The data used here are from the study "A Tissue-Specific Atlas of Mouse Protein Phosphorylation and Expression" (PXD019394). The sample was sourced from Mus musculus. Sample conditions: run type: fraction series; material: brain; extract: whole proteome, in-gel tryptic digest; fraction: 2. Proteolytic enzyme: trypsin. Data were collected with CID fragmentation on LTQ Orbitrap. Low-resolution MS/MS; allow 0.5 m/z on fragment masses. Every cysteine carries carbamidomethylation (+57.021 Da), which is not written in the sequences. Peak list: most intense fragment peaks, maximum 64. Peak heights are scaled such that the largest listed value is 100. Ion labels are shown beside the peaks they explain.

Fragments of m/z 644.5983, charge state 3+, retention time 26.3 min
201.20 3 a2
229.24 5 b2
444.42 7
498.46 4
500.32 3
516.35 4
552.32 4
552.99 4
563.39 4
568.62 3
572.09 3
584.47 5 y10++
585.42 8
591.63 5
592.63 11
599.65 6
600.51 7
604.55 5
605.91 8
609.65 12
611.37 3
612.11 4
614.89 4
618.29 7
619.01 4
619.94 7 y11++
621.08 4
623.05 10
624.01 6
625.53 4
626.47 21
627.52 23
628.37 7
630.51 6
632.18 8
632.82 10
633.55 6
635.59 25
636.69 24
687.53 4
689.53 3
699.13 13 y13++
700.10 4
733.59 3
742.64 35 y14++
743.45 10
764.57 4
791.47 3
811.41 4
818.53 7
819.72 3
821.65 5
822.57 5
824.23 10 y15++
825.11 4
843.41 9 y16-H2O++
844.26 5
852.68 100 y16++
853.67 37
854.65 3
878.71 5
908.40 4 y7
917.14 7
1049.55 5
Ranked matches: {"VEGYSGTAGDSM[+15.9949]NYHN[+0.9840]GR": "75%", "VEGYSGTAGDSM[+15.9949]N[+0.9840]YHNGR": "15%"}
The peaks do not settle the modification site.
Protein match: Tenascin (Tnc, Q80YX1) | Location: 2012-2029 | Precursor neutral mass: 1930.773 Da